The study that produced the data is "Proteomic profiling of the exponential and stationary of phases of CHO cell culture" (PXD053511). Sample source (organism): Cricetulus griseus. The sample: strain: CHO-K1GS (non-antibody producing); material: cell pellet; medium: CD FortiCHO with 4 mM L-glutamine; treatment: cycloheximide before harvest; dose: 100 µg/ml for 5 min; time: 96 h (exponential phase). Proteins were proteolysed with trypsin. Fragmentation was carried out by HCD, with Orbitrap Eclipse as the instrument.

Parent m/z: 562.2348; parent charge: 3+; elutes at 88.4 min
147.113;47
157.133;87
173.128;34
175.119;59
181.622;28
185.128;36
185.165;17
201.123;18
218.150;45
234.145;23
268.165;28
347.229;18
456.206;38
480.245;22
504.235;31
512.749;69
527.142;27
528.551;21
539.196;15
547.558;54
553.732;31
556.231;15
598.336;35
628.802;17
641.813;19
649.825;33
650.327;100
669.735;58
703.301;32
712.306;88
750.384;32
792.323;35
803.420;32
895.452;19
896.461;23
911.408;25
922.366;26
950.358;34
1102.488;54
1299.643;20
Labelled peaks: 147.113 y1 +K | 234.145 y2 +S | 347.229 y3 +I | 712.306 y13 2+ | 792.323 y14 2+ +C(cam) | 528.551 y14 3+ | 703.301 y13-H2O 2+ | 556.231 precursor-H2O 3+
Sequence: TC(cam)GFDFSGAIEDISK and a calcium ion in place of two protons (+37.947 Da), position not fixed by the fragments
Posterior probability: 0.40
Competing matches: none in contention